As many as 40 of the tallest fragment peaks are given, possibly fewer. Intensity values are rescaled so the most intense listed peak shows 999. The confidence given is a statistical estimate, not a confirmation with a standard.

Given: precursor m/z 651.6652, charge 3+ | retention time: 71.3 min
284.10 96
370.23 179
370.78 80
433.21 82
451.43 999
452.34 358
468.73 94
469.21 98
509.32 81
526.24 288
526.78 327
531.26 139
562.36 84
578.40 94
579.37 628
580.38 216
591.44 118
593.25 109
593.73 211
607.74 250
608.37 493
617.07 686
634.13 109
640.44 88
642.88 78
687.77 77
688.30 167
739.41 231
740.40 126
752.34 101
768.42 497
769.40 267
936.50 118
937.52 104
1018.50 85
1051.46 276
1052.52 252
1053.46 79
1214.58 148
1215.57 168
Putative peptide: [TMTpro]-YWNPADYC[Carbamidomethyl]QK[TMTpro] (0.99)
Molecular formula: C77[13C]14H131N17[15N]4O24S | Calculated monoisotopic mass: 1951.9748 Da | Backbone bonds with an ion: 6 of 9 | Species: Streptomyces formicae | Neutral mass: 1951.974 Da | Peptide ends: one end was not made by the enzyme | Residues the ladder does not order: Y1-N3, P4-A5
Fragment assignments:
284.10 96 ?
370.23 179 y3++
370.78 80 ?
433.21 82 b4++ or y1-H2O
451.43 999 y1
452.34 358 y1 M+1
468.73 94 ?
469.21 98 b5++
509.32 81 y5++
526.24 288 b6++
526.78 327 ?
531.26 139 ?
562.36 84 y2-NH3
578.40 94 ?
579.37 628 y2
580.38 216 y2 M+1
591.44 118 ?
593.25 109 ?
593.73 211 y7++
607.74 250 b7++
608.37 493 ?
617.07 686 ?
634.13 109 ?
640.44 88 ?
642.88 78 ?
687.77 77 ?
688.30 167 b8++
739.41 231 y3
740.40 126 ?
752.34 101 b9++
768.42 497 b3
769.40 267 b3 M+1
936.50 118 b5
937.52 104 ?
1018.50 85 ?
1051.46 276 b6
1052.52 252 ?
1053.46 79 ?
1214.58 148 b7
1215.57 168 ?

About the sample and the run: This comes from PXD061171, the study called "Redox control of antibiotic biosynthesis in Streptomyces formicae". Sampled organism(s): Streptomyces formicae. Enzymatic digestion was performed using trypsin. Instrument and fragmentation method: Orbitrap Eclipse, CID. MS2 resolution: low (0.5 m/z tolerance).